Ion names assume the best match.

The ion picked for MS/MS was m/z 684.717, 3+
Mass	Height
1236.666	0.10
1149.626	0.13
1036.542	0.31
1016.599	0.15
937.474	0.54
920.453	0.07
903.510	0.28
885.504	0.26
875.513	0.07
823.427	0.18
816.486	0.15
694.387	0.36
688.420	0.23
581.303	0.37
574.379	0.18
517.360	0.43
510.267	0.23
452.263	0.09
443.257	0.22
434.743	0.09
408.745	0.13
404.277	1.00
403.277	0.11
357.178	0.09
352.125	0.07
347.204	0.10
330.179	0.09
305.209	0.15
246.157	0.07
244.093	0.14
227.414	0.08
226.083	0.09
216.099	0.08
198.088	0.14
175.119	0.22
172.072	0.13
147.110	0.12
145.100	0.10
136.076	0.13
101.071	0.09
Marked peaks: 101.071: Imm-Q | 136.076: Imm-Y | 172.072: internal GN | 175.119: y1 | 198.088: internal QS-H2O | 216.099: internal QS | 226.083: internal NE-H2O | 244.093: internal NE | 246.157: y2 | 330.179: y3-NH3 | 347.204: y3 | 357.178: internal NEL | 404.277: b1 | 510.267: y4 | 517.360: b2 | 574.379: b3 | 581.303: y5 | 688.420: b4 | 694.387: y6 | 816.486: b5 | 823.427: y7 | 885.504: b6-H2O | 903.510: b6 | 920.453: y8-NH3 | 937.474: y8 | 1016.599: b7 | 1036.542: y9 | 1149.626: y10 | 1236.666: y11
Candidates, best first:
1) (itraq8)-VIGNQSLVNELAYTAR (confident)
Elemental formula: C83[13C]7H150N25[15N]O28 | Theoretical neutral mass: 2051.1318 Da | Matched intensity: 84% | Backbone bonds with an ion: 15 of 15 | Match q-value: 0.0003 | Order taken from the database: none

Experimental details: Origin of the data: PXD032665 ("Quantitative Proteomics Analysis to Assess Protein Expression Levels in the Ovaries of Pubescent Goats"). The biological material was derived from Capra hircus. Recorded for this sample: strain: Anhui white goat; material: ovary; itraq mix: prepubertal and pubertal ovaries. Protease: trypsin. Measurements were performed with Q Exactive HF as the instrument.